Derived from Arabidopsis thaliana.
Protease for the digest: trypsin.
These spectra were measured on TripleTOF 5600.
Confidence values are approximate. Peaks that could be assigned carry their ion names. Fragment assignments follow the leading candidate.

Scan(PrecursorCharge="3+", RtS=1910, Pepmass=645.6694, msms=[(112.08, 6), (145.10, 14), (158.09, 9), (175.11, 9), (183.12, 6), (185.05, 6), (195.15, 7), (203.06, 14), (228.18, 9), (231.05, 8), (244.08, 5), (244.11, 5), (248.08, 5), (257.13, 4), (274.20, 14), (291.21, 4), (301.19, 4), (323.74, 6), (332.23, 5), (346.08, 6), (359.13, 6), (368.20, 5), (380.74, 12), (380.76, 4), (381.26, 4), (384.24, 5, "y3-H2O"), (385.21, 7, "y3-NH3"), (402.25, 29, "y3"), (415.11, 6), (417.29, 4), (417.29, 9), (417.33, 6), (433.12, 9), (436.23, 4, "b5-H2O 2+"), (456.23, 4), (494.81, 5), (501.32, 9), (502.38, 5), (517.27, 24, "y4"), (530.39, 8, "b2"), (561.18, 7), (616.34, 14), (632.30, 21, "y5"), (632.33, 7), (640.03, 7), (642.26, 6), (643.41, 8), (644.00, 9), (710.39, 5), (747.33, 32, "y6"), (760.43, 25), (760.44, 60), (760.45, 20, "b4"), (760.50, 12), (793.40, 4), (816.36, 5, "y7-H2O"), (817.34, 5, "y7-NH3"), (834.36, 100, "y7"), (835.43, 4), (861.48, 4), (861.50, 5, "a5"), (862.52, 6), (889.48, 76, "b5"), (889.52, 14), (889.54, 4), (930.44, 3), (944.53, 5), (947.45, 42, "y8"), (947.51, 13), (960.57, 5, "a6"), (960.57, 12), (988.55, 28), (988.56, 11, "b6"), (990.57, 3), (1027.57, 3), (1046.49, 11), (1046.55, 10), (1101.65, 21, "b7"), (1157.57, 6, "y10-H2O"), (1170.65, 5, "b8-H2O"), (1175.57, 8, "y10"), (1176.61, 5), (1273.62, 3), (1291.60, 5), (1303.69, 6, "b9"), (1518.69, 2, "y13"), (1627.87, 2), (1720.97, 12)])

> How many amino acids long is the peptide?
It has 14 residues.

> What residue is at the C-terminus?
The residue is arginine (R).

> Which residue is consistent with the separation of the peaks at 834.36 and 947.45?
The distance between the peaks is 113.09, which fits the residue mass of leucine or isoleucine (L/I), 113.08.

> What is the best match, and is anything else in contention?
#1 [iTRAQ4plex]-K[iTRAQ4plex]LDDEVLSDDDQVR | 0.99

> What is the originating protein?
Serine/threonine-protein kinase 12 (BHP, Q93Z30), residues 185 to 198 (shared; other genes: 2).

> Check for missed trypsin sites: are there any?
After K1; 1 in total.